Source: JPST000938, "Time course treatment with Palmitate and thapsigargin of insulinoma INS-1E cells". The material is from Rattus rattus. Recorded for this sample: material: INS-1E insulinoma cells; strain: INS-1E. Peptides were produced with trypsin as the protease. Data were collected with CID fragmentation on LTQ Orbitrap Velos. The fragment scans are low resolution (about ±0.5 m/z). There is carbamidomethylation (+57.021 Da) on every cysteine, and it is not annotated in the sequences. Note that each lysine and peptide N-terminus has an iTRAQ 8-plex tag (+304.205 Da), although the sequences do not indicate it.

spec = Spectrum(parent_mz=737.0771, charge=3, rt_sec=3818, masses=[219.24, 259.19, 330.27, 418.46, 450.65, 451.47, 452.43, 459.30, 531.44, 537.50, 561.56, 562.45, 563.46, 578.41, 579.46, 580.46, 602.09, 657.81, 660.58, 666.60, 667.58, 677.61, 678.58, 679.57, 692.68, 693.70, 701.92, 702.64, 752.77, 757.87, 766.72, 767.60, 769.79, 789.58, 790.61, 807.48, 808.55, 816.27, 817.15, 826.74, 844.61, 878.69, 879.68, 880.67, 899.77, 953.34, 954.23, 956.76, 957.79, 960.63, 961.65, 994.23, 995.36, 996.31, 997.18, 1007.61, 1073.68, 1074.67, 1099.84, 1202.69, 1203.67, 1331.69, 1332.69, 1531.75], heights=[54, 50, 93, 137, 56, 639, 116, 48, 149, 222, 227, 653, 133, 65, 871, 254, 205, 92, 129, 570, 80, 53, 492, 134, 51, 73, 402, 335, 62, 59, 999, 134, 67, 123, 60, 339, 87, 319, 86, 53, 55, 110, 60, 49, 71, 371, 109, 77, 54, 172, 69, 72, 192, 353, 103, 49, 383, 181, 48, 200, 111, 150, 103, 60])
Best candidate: LLEEGNIEEAEVQK - confident
Mods: only the fixed ones | Observed mass: 2208.209 Da
Ion assignments: 418.46 b1; 451.47 y1; 452.43 y1 13C; 531.44 b2; 537.50 b7(2+); 561.56 y2-H2O; 562.45 y2-NH3; 563.46 y2-NH3 13C; 579.46 y2; 580.46 y2 13C; 602.09 b8(2+); 660.58 b3; 666.60 b9(2+); 678.58 y3; 679.57 y3 13C; 701.92 b10(2+); 766.72 b11(2+); 789.58 b4; 807.48 y4; 808.55 y4 13C; 816.27 b12(2+); 878.69 y5; 879.68 y5 13C; 960.63 b6; 961.65 b6 13C; 1007.61 y6; 1073.68 b7; 1074.67 b7 13C; 1202.69 b8; 1203.67 b8 13C; 1331.69 b9; 1332.69 b9 13C; 1531.75 b11